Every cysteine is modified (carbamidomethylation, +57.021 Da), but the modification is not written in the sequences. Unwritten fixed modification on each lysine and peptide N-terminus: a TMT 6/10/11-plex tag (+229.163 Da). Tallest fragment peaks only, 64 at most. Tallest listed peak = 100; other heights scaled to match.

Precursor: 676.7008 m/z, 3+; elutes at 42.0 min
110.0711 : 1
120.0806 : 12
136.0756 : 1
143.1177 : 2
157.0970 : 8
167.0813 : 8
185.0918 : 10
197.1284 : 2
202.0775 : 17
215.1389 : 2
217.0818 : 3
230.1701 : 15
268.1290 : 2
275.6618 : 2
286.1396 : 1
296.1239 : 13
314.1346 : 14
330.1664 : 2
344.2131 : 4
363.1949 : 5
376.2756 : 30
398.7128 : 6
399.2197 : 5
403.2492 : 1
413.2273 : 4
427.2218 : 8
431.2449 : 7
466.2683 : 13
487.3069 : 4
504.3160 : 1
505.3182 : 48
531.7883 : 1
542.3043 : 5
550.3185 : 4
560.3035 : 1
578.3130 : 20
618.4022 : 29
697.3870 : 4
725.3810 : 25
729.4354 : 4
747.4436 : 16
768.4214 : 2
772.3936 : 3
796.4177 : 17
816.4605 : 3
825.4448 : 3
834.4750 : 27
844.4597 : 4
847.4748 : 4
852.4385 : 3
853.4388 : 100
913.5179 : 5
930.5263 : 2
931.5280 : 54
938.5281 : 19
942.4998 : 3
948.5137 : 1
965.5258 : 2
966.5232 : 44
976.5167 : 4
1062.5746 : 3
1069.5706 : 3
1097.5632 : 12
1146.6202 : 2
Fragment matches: y1 376.2756, y2 505.3182, y3 618.4022, y4 747.4436, y5 834.4750, y6 931.5280, y6^2 466.2683, y7 1062.5746, y7^2 531.7883, b1 344.2131, b2 431.2449, b3 578.3130, b4 725.3810, b5 796.4177, b6 853.4388, b7 966.5232, b8 1097.5632, y2-18 487.3069, y4-18 729.4354, y5-18 816.4605, y6-18 913.5179, b3-18 560.3035, b7-18 948.5137, a2 403.2492, a3 550.3185, a4 697.3870, a5 768.4214, a6 825.4448, a7 938.5281, a8 1069.5706, PS-28 internal 157.0970, PS-18 internal 167.0813, PS internal 185.0918, SE internal 217.0818, PSE-18 internal 296.1239, PSE internal 314.1346, SEI internal 330.1664, PSEI internal 427.2218, immonium F 120.0806, whole tag 230.1701
Sequences that fit:
1. NSFFAGLMPSEIEK: 0.99
Precursor error: +0.1 ppm; Cleavages seen: 13 of 13; Observed mass: 2027.081 Da; Order not fixed by the main ion series: none

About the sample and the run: This one is from Chryseobacterium sp. P567. The sample: strain: WX1; material: cells; time: 24 h; medium: doxycycline degradation medium. enzyme=trypsin. Spectra from Orbitrap Exploris 480, fragmentation method HCD.